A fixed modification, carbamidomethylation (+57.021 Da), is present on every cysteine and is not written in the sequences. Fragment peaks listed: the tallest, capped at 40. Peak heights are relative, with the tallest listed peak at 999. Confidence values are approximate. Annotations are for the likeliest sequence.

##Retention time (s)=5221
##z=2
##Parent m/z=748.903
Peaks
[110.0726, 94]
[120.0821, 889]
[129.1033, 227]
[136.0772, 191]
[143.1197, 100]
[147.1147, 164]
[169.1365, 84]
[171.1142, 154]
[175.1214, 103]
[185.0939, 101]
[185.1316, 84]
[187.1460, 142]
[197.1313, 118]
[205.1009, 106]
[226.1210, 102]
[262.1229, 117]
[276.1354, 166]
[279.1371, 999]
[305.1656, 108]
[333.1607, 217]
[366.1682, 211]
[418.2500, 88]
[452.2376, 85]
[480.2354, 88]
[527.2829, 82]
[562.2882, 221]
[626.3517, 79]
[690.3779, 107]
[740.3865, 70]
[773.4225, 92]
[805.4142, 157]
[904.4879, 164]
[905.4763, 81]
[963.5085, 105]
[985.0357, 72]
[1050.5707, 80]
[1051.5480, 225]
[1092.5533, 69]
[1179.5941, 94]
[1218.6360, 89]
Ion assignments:
m/z 120.0821: imm(F)
m/z 136.0772: imm(Y)
m/z 143.1197: a2
m/z 171.1142: b2
m/z 185.0939: SP internal
m/z 197.1313: PV internal
m/z 276.1354: FGA internal
m/z 279.1371: y2
m/z 366.1682: y3
m/z 562.2882: y5
m/z 690.3779: y6
m/z 740.3865: precursor-NH3(2+)
m/z 805.4142: y7
m/z 904.4879: y8
m/z 1051.5480: y9
m/z 1179.5941: y11
m/z 1218.6360: b12
Top candidate: IGFGAFVDKPVSPY (confidence 99%)
PTMs: none
Chemical formula: C73H105N15O19
Share of listed intensity explained: 62%
Cleavages seen: 9 of 13
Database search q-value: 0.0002
Protein's organism: Homo sapiens
Precursor neutral mass: 1495.791 Da
Termini: one end was not made by the enzyme

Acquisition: Sample: Homo sapiens. Conditions of this sample: strain: HK-2; material: cells. Proteins were cut into peptides with trypsin. The fragmentation method was HCD, and the measurements were made on Q Exactive.